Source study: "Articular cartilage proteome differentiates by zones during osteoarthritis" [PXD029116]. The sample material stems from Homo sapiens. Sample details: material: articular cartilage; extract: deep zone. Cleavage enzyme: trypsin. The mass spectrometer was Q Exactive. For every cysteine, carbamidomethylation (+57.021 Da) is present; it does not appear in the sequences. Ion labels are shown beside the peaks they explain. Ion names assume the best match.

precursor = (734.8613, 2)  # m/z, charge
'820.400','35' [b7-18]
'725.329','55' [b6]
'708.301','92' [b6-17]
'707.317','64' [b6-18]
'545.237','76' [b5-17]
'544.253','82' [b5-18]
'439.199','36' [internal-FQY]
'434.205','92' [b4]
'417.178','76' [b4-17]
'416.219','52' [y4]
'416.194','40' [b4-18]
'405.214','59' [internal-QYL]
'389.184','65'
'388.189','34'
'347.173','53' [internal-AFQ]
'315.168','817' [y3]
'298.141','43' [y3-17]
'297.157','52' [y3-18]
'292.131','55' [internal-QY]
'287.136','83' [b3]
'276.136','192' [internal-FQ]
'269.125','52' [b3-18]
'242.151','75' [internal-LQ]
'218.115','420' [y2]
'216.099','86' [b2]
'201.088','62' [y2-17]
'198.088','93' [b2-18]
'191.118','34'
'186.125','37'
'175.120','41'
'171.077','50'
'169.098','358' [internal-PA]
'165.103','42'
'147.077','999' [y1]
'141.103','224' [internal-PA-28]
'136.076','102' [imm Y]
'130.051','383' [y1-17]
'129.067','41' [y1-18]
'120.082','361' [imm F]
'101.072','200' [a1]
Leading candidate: QSAFQYLQSTPAQ [almost certain]
Modified residues: none | Formula: C65H97N17O22 | Monoisotopic mass: 1467.6994 Da | Precursor error: +5.9 ppm | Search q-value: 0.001 | Source protein: Cartilage intermediate layer protein 1 (CILP, O75339) | Species: Homo sapiens | Observed mass: 1467.708 Da | Termini: one end was not made by the enzyme | Stretches of unproven order: Q1-S2, Q5-Y6, L7-S9